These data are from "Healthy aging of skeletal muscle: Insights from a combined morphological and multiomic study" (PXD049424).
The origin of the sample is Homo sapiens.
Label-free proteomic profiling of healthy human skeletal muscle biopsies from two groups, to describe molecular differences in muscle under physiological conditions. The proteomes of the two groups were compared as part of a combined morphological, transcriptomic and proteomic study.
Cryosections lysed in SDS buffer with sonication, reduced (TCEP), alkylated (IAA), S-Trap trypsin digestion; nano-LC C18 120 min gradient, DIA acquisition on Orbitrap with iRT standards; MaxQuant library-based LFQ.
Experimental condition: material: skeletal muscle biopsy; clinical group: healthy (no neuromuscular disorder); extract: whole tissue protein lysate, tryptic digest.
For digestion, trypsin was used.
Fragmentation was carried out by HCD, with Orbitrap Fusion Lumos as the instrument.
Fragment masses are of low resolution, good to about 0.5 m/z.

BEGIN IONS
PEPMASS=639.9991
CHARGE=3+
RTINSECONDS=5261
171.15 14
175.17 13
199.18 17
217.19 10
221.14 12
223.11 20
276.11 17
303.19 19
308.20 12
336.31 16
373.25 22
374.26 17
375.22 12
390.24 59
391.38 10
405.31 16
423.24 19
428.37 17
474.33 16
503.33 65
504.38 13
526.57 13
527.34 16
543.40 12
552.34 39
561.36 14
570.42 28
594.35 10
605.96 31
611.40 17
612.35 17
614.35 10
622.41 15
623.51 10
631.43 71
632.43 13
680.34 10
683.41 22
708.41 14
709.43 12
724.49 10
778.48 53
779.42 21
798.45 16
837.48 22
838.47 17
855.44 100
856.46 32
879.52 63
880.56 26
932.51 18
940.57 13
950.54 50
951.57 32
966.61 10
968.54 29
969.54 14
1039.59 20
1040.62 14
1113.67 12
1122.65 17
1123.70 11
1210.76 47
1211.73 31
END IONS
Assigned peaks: 175.17 [y1 +R]; 303.19 [y3 +GA]; 390.24 [y4 +S]; 503.33 [y5 +I]; 631.43 [y6 +Q]; 778.48 [y7 +F]; 879.52 [y8 +T]; 950.54 [y9 +A]; 223.11 [b2 +[+27.9949]-HG]; 336.31 [b3 +I]; 423.24 [b4 +S]; 683.41 [b6 +FI]; 798.45 [b7 +D]; 855.44 [b8 +G]; 428.37 [b8^2+]; 968.54 [b9 +L]; 1039.59 [b10 +A]; 708.41 [b13^2+ +TFQ]; 373.25 [y4-NH3]; 614.35 [y6-NH3]; 932.51 [y9-H2O]; 405.31 [b4-H2O]; 1122.65 [b11-H2O]; 308.20 [a3]; 391.38 [y4 iso1]; 504.38 [y5 iso1]; 632.43 [y6 iso1]; 779.42 [y7 iso1]; 856.46 [b8 iso1]; 880.56 [y8 iso1]; 951.57 [y9 iso1]; 969.54 [b9 iso1]; 1040.62 [b10 iso1]; 1123.70 [b11-H2O iso1]
Sequence: [+27.9949]-HGISFIDGLATFQISGAR
Conf.: 65%
Not ruled out: HGIS[+27.9949]FIDGLATFQISGAR, probability 5%
The doubt is over which residue is modified.